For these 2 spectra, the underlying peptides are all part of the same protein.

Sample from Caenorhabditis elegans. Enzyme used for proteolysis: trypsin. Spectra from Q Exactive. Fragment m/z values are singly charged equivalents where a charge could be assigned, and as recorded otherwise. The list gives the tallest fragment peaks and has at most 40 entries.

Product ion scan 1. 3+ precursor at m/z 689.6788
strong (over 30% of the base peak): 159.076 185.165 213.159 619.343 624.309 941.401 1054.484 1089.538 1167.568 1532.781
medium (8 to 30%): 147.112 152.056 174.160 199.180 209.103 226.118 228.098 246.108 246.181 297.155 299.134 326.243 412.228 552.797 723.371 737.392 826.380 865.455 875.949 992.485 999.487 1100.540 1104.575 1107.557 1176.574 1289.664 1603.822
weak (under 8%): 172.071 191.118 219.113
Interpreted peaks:
y1	147.112
y2	246.181
y8	992.485
y9	1089.538
y10	1176.574
y11	1289.664
y14	1532.781
y15	1603.822
y16^2	875.949
b2	159.076
b3	246.108
b3-H2O	228.098
b4-H2O	299.134
Top candidate: SASAFAGSVISPHYDSLMVK (confident, 99%)

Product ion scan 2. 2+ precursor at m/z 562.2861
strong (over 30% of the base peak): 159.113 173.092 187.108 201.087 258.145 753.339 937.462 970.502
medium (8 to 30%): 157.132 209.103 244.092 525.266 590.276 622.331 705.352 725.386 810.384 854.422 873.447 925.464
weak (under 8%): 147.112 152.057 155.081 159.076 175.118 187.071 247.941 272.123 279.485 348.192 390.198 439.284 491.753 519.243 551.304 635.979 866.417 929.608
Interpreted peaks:
y1	147.112
y3	390.198
y4	519.243
y5	590.276
y6	753.339
y7	866.417
y8	937.462
b2	187.108
b3	258.145
a2	159.113
internal AE-CO	173.092
internal AE	201.087
internal QD	244.092
internal AIY	348.192
Top candidate: SVAIYAEQDK (confident, 99%)

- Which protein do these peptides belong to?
  Pyruvate carboxylase 1 (pyc-1, O17732).

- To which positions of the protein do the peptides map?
  SVAIYAEQDK (58-67), SASAFAGSVISPHYDSLMVK (404-423).

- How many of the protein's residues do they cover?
  Of 1175 residues, they cover 30 (3%).